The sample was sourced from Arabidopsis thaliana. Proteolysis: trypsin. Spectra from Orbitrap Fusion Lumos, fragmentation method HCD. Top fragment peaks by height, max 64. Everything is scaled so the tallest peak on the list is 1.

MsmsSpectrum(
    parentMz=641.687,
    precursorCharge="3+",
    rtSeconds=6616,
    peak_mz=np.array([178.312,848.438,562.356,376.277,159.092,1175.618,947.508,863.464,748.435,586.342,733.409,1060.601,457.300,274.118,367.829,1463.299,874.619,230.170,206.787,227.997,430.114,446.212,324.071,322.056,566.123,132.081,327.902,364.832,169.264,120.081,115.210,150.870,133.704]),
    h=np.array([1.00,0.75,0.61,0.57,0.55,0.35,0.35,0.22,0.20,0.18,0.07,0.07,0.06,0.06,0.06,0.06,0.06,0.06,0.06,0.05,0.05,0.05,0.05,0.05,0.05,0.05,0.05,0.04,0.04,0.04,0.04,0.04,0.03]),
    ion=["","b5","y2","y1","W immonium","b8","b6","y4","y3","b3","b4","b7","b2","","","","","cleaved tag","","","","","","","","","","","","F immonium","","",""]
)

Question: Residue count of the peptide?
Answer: Residues: 11.

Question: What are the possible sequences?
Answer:
  (tmt)-VQEFDVLDWWK(tmt), almost certain, 99%

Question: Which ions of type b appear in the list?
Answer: b2, b3, b4, b5, b6, b7 and b8.

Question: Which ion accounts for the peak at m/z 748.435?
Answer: m/z 748.435 corresponds to y3, i.e. the last 3 residues (WWK), charge 1+.

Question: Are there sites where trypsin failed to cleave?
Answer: There are none.